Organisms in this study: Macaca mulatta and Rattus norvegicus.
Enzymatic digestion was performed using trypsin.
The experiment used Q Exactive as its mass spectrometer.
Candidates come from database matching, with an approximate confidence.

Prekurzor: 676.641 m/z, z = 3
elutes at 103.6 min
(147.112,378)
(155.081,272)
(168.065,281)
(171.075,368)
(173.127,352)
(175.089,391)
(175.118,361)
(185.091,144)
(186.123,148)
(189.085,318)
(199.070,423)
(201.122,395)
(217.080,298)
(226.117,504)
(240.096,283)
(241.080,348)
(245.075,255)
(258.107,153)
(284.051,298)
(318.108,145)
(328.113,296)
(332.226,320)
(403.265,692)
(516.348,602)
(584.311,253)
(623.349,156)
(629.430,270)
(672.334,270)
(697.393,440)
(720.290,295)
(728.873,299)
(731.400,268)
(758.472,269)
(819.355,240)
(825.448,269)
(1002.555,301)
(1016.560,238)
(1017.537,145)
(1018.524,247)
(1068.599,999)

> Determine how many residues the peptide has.
Length: 17 residues.

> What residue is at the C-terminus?
Lysine, symbol K.

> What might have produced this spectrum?
ESEQLS[+79.9663]EEEEEILAGKK - secure, 99%

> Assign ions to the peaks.
y1 = 147.112; a2 = 189.085; b2-18 = 199.070; b2 = 217.080; b3-18 = 328.113; y3 = 332.226; y4 = 403.265; y5 = 516.348; y6 = 629.430; y12-98^2 = 672.334; y13-98^2 = 728.873; y7 = 758.472; y9 = 1016.560

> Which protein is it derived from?
HIRA interacting protein 3 (HIRIP3, F6UD07, Macaca mulatta), residues 468 to 484; number of other genes with the same peptide: 1.

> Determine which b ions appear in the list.
b2.